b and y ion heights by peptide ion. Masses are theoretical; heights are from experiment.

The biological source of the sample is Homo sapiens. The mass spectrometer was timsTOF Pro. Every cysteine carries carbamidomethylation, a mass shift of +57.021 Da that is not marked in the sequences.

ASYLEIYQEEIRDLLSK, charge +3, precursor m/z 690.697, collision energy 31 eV
(322.140 42) b3+, (435.224 81) b4+, (564.266 26) b5+, (697.370 100) y11++, (731.441 26) y6+,
(753.912 38) y12++, (818.433 49) y13++, (874.975 61) y14++, (956.507 57) y15++

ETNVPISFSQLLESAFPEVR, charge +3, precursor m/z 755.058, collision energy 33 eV
(444.209 85) b4+, (500.283 100) y4+, (647.351 56) y5+, (934.463 71) y8+, (1047.547 24) y9+,
(1329.705 24) b12+

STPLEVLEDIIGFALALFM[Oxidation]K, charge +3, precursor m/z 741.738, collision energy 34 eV
(405.233 68) y7++, (441.217 77) y3+, (507.278 100) y9++, (528.266 40) b5+, (554.301 35) y4+,
(625.338 49) y5+, (627.335 47) b6+, (738.422 46) y6+, (809.459 56) y7+, (869.461 52) b8+,
(956.527 30) y8+, (984.488 41) b9+, (1013.549 38) y9+, (1018.063 98) y18++, (1097.573 35) b10+,
(1126.633 44) y10+, (1267.678 32) b12+, (1414.746 28) b13+

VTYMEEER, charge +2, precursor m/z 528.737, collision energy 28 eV
(304.162 38) y2+, (433.204 20) y3+, (562.247 71) y4+, (693.287 84) y5+, (856.351 100) y6+,
(957.398 38) y7+

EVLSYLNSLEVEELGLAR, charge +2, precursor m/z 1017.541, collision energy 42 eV
(229.118 70) b2+, (246.156 83) y2+, (342.202 58) b3+, (359.240 66) y3+, (416.262 82) y4+,
(429.234 61) b4+, (529.346 58) y5+, (592.298 57) b5+, (658.388 64) y6+, (705.382 86) b6+,
(787.431 100) y7+, (819.425 28) b7+, (886.499 50) y8+, (906.457 52) b8+, (1015.542 15) y9+,
(1019.541 27) b9+, (1128.626 23) y10+, (1148.583 12) b10+, (1215.658 16) y11+, (1247.652 33) b11+,
(1329.701 14) y12+, (1442.785 23) y13+

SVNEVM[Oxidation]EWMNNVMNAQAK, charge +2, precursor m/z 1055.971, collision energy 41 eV
(346.208 100) y3+, (417.246 68) y4+, (430.193 46) b4+, (529.262 49) b5+, (531.289 91) y5+,
(662.329 37) y6+, (676.297 43) b6+, (761.397 42) y7+, (805.340 61) b7+, (875.440 37) y8+,
(989.483 59) y9+, (991.419 81) b8+, (1120.524 39) y10+, (1122.459 48) b9+

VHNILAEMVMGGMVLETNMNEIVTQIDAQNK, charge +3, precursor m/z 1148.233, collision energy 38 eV
(460.251 35) y4+, (575.278 65) y5+, (688.362 75) y6+, (741.867 70) b14++, (816.421 50) y7+,
(908.466 100) b8+, (917.469 55) y8+, (970.476 75) b18++, (980.986 61) y17++, (1016.537 65) y9+,
(1157.539 22) b21++

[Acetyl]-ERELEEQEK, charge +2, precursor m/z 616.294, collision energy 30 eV
(404.214 53) y3+, (457.204 92) b3+, (533.257 68) y4+, (570.288 35) b4+, (662.299 100) y5+,
(699.331 90) b5+, (775.383 83) y6+, (904.426 54) y7+

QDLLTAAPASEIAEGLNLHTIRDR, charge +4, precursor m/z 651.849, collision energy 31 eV
(244.093 66) b2+, (357.177 33) b3+, (470.261 61) b4+, (569.328 47) y9++, (571.309 52) b5+,
(597.839 26) y10++, (642.346 70) b6+, (662.360 51) y11++, (697.879 100) y12++, (713.383 65) b7+,
(754.421 84) y13++, (818.942 47) y14++, (862.458 81) y15++, (897.977 79) y16++, (946.503 42) y17++,
(1097.547 44) b11+

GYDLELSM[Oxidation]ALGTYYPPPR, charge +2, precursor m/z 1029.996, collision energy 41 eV
(466.277 100) y4+, (578.246 45) b5+, (629.341 76) y5+, (778.362 66) b7+, (792.404 51) y6+,
(950.473 47) y8+, (996.434 41) b9+, (1109.518 16) b10+, (1267.588 9) b12+

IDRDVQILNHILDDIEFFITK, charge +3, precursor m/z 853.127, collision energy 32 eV
(248.160 100) y2+, (602.825 33) b10++, (655.381 34) y5+, (659.367 48) b11++, (784.424 41) y6+,
(952.000 43) b16++, (1012.535 49) y8+, (1025.534 47) b17++, (1155.610 72) b19++